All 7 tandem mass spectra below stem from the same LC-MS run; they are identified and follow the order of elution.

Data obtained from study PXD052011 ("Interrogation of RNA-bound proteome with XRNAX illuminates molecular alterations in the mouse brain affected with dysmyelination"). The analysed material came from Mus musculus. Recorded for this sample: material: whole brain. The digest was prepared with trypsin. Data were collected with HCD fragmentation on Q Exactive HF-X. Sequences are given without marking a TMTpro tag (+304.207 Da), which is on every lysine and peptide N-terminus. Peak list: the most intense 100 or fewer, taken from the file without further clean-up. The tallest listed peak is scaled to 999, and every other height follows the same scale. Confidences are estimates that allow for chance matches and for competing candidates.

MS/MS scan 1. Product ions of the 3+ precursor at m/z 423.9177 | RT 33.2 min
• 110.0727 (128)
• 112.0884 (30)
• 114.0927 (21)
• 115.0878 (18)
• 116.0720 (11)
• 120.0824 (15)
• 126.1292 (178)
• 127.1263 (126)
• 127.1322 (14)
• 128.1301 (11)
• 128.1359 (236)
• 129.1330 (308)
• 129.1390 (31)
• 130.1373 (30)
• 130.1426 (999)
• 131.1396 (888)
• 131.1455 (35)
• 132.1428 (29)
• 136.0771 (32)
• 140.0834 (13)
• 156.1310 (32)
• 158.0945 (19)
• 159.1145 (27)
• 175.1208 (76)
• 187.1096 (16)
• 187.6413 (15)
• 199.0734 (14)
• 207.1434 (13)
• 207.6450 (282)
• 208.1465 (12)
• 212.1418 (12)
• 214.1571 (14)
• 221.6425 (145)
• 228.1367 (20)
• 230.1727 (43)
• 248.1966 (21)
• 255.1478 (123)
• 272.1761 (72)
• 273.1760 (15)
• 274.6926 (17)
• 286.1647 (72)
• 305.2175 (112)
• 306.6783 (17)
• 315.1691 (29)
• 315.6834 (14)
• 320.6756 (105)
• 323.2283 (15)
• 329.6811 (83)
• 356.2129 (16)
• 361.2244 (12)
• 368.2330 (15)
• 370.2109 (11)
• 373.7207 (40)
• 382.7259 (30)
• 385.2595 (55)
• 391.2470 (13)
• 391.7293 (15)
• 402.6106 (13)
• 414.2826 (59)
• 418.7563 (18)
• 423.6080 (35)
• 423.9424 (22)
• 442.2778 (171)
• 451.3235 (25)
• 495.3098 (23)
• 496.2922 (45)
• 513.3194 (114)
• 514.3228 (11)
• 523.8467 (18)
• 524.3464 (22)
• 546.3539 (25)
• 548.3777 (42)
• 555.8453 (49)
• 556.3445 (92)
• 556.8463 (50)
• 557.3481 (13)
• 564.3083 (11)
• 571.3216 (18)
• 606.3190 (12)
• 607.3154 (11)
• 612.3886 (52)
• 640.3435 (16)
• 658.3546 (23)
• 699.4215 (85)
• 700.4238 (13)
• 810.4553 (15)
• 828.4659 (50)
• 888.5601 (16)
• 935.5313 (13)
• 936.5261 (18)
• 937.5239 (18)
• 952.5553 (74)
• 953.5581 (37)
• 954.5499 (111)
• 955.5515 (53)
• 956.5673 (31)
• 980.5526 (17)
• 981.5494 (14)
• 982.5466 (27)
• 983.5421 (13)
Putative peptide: HQ[+0.9840]SVQLPR 0.99
Labelled peaks:
  175.12 y1
  272.18 y2
  385.26 y3
  513.32 y4
  612.39 y5
  699.42 y6
  828.47 y7
  442.28 b1
  221.64 b1(2+)
  571.32 b2
  286.16 b2(2+)
  658.35 b3
  329.68 b3(2+)
  158.09 y1-NH3
  255.15 y2-NH3
  368.23 y3-NH3
  495.31 y4-H2O
  496.29 y4-NH3
  810.46 y7-H2O
  640.34 b3-H2O
  320.68 b3-H2O(2+)
  370.21 b4-H2O(2+)
  980.55 b6-H2O
  414.28 a1
  159.11 internal SV-CO
  187.11 internal SV
  228.14 internal VQ
  315.17 internal SVQ
  110.07 immonium H
  112.09 immonium R-NH3
  305.22 tag ion
  126.13 reporter
  127.13 reporter
  127.13 reporter
  128.13 reporter
  128.14 reporter
  129.13 reporter
  129.14 reporter
  130.14 reporter
  130.14 reporter
  131.14 reporter
  131.15 reporter
  132.14 reporter
  514.32 y4 iso1
  700.42 y6 iso1
  981.55 b6-H2O iso1

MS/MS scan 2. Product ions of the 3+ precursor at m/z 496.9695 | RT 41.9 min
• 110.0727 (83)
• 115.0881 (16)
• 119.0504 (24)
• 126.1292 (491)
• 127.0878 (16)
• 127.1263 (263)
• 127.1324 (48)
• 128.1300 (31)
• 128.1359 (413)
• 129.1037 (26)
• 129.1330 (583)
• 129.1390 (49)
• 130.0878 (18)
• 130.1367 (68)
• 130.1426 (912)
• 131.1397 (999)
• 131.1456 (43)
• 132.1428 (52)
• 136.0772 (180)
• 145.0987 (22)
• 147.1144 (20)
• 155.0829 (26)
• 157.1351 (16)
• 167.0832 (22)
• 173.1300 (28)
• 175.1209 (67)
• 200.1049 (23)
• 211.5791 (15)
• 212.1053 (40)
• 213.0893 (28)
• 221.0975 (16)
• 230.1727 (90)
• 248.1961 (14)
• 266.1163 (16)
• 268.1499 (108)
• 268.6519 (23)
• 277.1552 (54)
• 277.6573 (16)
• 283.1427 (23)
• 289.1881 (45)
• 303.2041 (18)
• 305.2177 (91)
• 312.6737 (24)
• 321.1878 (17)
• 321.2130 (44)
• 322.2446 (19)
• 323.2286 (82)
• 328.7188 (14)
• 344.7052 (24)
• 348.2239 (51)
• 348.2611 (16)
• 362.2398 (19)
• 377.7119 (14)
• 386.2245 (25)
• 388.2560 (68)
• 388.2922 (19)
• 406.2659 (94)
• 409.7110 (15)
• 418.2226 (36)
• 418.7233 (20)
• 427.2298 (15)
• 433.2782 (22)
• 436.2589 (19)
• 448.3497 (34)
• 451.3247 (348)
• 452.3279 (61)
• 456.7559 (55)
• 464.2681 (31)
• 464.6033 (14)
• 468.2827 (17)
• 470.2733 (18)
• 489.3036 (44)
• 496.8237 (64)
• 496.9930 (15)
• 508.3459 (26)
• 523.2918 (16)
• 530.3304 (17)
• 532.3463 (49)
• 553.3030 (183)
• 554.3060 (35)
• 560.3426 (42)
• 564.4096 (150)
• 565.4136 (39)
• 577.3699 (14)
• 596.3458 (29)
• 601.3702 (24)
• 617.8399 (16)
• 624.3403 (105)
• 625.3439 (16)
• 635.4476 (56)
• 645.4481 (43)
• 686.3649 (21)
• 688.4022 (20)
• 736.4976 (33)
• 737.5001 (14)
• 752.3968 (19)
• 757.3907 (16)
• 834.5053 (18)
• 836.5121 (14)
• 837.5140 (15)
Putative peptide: TM[+15.9949]AQTAIK selected as M+1 0.99
Labelled peaks:
  451.32 y1
  564.41 y2
  635.45 y3
  736.50 y4
  406.27 b1
  553.30 b2
  624.34 b3
  752.40 b4
  489.30 b2-CH4SO
  560.34 b3-CH4SO
  688.40 b4-CH4SO
  596.35 a3
  305.22 tag ion
  126.13 reporter
  127.13 reporter
  127.13 reporter
  128.13 reporter
  128.14 reporter
  129.13 reporter
  129.14 reporter
  130.14 reporter
  130.14 reporter
  131.14 reporter
  131.15 reporter
  132.14 reporter
  452.33 y1 iso1
  554.31 b2 iso1
  565.41 y2 iso1
  625.34 b3 iso1
  737.50 y4 iso1

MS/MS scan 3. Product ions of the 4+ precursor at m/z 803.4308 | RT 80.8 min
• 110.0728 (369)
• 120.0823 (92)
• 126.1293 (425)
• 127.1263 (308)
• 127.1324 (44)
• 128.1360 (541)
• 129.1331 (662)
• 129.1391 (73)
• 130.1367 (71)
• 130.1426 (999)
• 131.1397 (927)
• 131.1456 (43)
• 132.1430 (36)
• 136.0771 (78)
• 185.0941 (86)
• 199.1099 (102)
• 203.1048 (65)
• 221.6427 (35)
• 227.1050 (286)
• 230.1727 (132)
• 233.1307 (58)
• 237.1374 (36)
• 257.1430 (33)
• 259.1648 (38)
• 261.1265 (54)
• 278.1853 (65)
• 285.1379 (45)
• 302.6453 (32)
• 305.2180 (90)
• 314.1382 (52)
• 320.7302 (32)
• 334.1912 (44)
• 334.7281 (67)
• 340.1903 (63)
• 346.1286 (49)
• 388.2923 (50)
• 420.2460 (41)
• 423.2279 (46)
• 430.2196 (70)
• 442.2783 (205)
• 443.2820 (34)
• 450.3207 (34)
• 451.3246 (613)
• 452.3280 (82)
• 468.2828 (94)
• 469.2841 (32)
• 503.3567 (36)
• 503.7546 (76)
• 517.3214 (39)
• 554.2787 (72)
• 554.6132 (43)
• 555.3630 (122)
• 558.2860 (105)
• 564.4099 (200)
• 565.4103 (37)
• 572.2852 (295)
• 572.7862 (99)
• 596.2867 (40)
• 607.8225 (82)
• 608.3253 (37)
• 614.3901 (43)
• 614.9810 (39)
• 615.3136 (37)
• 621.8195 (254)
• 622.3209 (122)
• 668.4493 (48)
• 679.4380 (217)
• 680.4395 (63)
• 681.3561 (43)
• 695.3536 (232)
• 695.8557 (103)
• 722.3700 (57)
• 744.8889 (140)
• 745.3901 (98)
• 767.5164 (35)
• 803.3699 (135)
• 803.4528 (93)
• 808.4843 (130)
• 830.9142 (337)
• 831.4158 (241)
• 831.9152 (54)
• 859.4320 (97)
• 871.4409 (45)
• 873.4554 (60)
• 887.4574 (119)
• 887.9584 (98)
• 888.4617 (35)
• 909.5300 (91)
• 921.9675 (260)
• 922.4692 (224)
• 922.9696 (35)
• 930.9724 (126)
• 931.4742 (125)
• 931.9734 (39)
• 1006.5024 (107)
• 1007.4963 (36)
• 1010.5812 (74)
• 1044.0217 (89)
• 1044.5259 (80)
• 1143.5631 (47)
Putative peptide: DTSNHFHVFVGDLSPEITTEDIK selected as M+1 0.99
Labelled peaks:
  451.32 y1
  564.41 y2
  679.44 y3
  808.48 y4
  909.53 y5
  1010.58 y6
  420.25 b1
  722.37 b4
  859.43 b5
  430.22 b5(2+)
  1006.50 b6
  503.75 b6(2+)
  1143.56 b7
  572.29 b7(2+)
  621.82 b8(2+)
  695.35 b9(2+)
  744.89 b10(2+)
  830.91 b12(2+)
  554.28 b12(3+)
  887.46 b13(2+)
  930.97 b14(2+)
  1044.02 b16(2+)
  921.97 b14-H2O(2+)
  185.09 internal SP
  199.11 internal PE-CO
  203.10 internal TT
  227.11 internal PE
  237.14 internal HV
  257.14 internal HF-CO
  285.14 internal HF
  314.14 internal SPE
  340.19 internal PEI
  346.13 internal TED
  110.07 immonium H
  120.08 immonium F
  305.22 tag ion
  126.13 reporter
  127.13 reporter
  127.13 reporter
  128.14 reporter
  129.13 reporter
  129.14 reporter
  130.14 reporter
  130.14 reporter
  131.14 reporter
  131.15 reporter
  132.14 reporter
  452.33 y1 iso1
  554.61 b12(3+) iso1
  565.41 y2 iso1
  572.79 b7(2+) iso1
  622.32 b8(2+) iso1
  680.44 y3 iso1
  695.86 b9(2+) iso1
  745.39 b10(2+) iso1
  831.42 b12(2+) iso1
  831.92 b12(2+) iso2
  887.96 b13(2+) iso1
  888.46 b13(2+) iso2
  922.47 b14-H2O(2+) iso1
  922.97 b14-H2O(2+) iso2
  931.47 b14(2+) iso1
  931.97 b14(2+) iso2
  1044.53 b16(2+) iso1

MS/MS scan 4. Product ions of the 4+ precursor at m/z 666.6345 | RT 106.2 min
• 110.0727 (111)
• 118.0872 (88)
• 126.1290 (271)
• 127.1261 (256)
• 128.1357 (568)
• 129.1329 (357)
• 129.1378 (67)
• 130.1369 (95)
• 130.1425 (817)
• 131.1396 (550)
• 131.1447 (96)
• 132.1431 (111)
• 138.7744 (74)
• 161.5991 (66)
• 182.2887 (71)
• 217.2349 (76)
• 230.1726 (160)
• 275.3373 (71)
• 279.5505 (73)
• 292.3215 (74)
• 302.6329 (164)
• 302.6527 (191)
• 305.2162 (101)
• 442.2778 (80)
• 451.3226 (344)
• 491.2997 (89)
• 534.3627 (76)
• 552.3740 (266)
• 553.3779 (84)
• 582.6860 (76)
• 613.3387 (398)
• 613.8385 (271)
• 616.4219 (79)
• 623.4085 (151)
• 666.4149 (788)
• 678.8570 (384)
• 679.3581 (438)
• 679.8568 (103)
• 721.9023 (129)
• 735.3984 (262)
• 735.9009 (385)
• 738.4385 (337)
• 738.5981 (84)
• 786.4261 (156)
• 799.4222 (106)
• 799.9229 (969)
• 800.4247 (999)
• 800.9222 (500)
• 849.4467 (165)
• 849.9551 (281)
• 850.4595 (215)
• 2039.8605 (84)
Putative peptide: DKEEDMLEVLLDATK selected as M+2 0.99
Labelled peaks:
  451.32 y1
  552.37 y2
  623.41 y3
  738.44 y4
  491.30 b3(2+)
  613.34 b5(2+)
  678.86 b6(2+)
  735.40 b7(2+)
  799.92 b8(2+)
  849.45 b9(2+)
  534.36 y2-H2O
  305.22 tag ion
  126.13 reporter
  127.13 reporter
  128.14 reporter
  129.13 reporter
  129.14 reporter
  130.14 reporter
  130.14 reporter
  131.14 reporter
  131.14 reporter
  132.14 reporter
  553.38 y2 iso1
  613.84 b5(2+) iso1
  679.36 b6(2+) iso1
  679.86 b6(2+) iso2
  735.90 b7(2+) iso1
  800.42 b8(2+) iso1
  800.92 b8(2+) iso2
  849.96 b9(2+) iso1
  850.46 b9(2+) iso2

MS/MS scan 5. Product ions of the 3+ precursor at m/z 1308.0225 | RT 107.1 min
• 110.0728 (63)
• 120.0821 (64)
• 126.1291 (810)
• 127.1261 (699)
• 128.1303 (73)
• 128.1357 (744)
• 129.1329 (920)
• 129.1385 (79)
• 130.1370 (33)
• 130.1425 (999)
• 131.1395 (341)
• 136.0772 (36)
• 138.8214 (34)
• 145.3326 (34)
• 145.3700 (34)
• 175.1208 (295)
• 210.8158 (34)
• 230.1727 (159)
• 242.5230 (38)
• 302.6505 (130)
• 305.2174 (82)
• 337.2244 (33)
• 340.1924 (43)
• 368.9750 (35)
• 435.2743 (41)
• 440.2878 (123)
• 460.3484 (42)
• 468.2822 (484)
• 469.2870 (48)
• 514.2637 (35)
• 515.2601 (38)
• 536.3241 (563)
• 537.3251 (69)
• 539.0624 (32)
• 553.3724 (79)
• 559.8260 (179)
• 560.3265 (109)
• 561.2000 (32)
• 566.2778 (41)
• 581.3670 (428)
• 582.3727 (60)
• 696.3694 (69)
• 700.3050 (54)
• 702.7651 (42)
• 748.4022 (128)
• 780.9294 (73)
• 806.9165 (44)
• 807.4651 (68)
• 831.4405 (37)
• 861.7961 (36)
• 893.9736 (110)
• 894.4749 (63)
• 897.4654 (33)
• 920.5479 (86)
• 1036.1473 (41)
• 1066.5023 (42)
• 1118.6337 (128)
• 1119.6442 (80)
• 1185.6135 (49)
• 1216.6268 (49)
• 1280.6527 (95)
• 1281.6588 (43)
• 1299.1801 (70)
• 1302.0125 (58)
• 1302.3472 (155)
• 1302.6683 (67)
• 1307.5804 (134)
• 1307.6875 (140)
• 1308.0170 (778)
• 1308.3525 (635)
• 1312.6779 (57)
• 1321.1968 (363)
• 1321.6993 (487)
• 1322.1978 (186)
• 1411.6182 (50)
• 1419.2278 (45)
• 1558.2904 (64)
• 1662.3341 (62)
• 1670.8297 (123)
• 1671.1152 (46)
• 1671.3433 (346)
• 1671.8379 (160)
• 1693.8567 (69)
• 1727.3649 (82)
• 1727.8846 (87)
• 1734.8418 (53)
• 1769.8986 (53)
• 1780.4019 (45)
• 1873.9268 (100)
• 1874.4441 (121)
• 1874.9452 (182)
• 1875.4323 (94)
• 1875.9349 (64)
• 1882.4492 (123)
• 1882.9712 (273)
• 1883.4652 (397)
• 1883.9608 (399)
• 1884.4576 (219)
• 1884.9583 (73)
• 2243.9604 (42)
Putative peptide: YLPEIMNDGLTNQINNPEVEVDITRPDTFIR selected as M+1 0.90
Labelled peaks:
  175.12 y1
  435.27 y3
  536.32 y4
  748.40 y6
  1118.63 y9
  559.83 y9(2+)
  780.93 y13(2+)
  893.97 y15(2+)
  1185.61 y20(2+)
  1321.20 y23(2+)
  1670.83 y29(2+)
  1727.36 y30(2+)
  468.28 b1
  581.37 b2
  807.47 b4
  920.55 b5
  1280.65 b8
  1873.93 b30(2+)
  1216.63 y10-NH3
  1769.90 y15-NH3
  1312.68 y23-NH3(2+)
  1662.33 y29-NH3(2+)
  440.29 a1
  553.37 a2
  1302.01 p-NH3(3+)
  1307.69 p(3+)
  700.31 internal PEIMND
  120.08 immonium F
  136.08 immonium Y
  305.22 tag ion
  126.13 reporter
  127.13 reporter
  128.13 reporter
  128.14 reporter
  129.13 reporter
  129.14 reporter
  130.14 reporter
  130.14 reporter
  131.14 reporter
  469.29 b1 iso1
  537.33 y4 iso1
  560.33 y9(2+) iso1
  582.37 b2 iso1
  894.47 y15(2+) iso1
  1119.64 y9 iso1
  1281.66 b8 iso1
  1302.35 p-NH3(3+) iso1
  1308.02 p(3+) iso1
  1308.35 p(3+) iso2
  1321.70 y23(2+) iso1
  1322.20 y23(2+) iso2
  1671.34 y29(2+) iso1
  1671.84 y29(2+) iso2
  1874.44 b30(2+) iso1
  1874.95 b30(2+) iso2
  1875.43 b30(2+) iso3

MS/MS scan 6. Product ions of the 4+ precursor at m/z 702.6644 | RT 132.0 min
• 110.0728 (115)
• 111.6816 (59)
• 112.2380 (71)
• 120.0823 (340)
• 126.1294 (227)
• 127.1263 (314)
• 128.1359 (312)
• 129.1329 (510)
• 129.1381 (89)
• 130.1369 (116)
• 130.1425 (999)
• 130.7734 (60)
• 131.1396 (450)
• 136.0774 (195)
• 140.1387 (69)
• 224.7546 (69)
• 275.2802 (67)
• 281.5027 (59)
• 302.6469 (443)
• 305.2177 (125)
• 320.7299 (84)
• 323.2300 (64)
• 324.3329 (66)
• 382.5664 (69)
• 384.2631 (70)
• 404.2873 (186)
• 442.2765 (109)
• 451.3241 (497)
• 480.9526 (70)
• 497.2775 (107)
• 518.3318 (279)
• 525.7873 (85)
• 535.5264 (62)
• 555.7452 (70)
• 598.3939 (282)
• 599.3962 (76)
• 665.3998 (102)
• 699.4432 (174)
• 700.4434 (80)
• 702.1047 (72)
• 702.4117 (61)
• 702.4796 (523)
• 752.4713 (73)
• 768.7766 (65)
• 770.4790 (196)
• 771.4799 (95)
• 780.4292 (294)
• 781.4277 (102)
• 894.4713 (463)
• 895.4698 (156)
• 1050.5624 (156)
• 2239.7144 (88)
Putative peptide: VNFDNVGLGYLSLLQVATFK selected as M+1 0.98
Labelled peaks:
  451.32 y1
  598.39 y2
  699.44 y3
  770.48 y4
  404.29 b1
  518.33 b2
  665.40 b3
  780.43 b4
  894.47 b5
  1050.56 b7
  752.47 y4-H2O
  702.41 p(4+)
  120.08 immonium F
  136.08 immonium Y
  305.22 tag ion
  126.13 reporter
  127.13 reporter
  128.14 reporter
  129.13 reporter
  129.14 reporter
  130.14 reporter
  130.14 reporter
  131.14 reporter
  599.40 y2 iso1
  700.44 y3 iso1
  771.48 y4 iso1
  781.43 b4 iso1
  895.47 b5 iso1

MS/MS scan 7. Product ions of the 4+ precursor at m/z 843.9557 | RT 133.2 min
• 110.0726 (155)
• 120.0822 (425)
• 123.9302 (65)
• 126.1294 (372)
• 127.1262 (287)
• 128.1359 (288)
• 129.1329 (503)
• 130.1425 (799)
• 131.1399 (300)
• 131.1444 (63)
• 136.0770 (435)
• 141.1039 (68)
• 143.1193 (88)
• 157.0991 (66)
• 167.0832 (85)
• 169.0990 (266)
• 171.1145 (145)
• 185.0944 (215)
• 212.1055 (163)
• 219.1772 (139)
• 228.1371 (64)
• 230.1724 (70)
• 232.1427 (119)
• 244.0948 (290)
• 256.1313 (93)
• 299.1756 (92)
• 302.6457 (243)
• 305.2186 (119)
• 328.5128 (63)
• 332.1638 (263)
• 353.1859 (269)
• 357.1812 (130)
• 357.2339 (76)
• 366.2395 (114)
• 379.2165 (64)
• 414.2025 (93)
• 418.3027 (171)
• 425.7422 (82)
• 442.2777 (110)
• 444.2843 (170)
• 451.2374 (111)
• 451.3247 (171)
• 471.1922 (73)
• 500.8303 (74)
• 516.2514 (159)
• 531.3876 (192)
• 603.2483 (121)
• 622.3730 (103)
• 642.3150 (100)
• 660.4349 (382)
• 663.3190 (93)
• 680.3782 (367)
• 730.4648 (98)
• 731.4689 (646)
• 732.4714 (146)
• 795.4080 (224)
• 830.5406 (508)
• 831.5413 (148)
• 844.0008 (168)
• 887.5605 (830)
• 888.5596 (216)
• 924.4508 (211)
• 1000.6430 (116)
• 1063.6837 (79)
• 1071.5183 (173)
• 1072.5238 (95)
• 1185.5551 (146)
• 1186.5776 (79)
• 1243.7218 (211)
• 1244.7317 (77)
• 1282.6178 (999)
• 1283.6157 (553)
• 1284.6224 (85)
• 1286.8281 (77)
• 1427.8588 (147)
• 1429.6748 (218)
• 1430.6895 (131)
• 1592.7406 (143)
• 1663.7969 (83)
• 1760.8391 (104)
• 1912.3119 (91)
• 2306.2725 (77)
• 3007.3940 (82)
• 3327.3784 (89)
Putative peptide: ILEAVGLQDIAPSPAYFPNFEDSTLFGR selected as M+1 0.99
Labelled peaks:
  232.14 y2
  379.22 y3
  680.38 y6
  795.41 y7
  924.45 y8
  1071.52 y9
  1185.56 y10
  1282.62 y11
  1429.67 y12
  1592.74 y13
  1663.80 y14
  1760.84 y15
  1186.58 y21(2+)
  418.30 b1
  531.39 b2
  660.43 b3
  731.47 b4
  830.54 b5
  887.56 b6
  1000.64 b7
  1243.72 b9
  1427.86 b11
  141.10 internal AP-CO
  143.12 internal AV-CO
  157.10 internal VG
  167.08 internal PS-H2O
  169.10 internal AP
  171.11 internal AV
  185.09 internal PS
  212.11 internal PN
  228.14 internal AVG
  244.09 internal QD
  256.13 internal APS
  299.18 internal GLQ
  332.16 internal PAY
  353.19 internal APSP
  357.18 internal LQD
  414.20 internal GLQD
  516.25 internal PSPAY
  603.25 internal PNFED
  663.32 internal PSPAYF
  120.08 immonium F
  136.08 immonium Y
  305.22 tag ion
  126.13 reporter
  127.13 reporter
  128.14 reporter
  129.13 reporter
  130.14 reporter
  131.14 reporter
  131.14 reporter
  732.47 b4 iso1
  831.54 b5 iso1
  888.56 b6 iso1
  1072.52 y9 iso1
  1244.73 b9 iso1
  1283.62 y11 iso1
  1284.62 y11 iso2
  1430.69 y12 iso1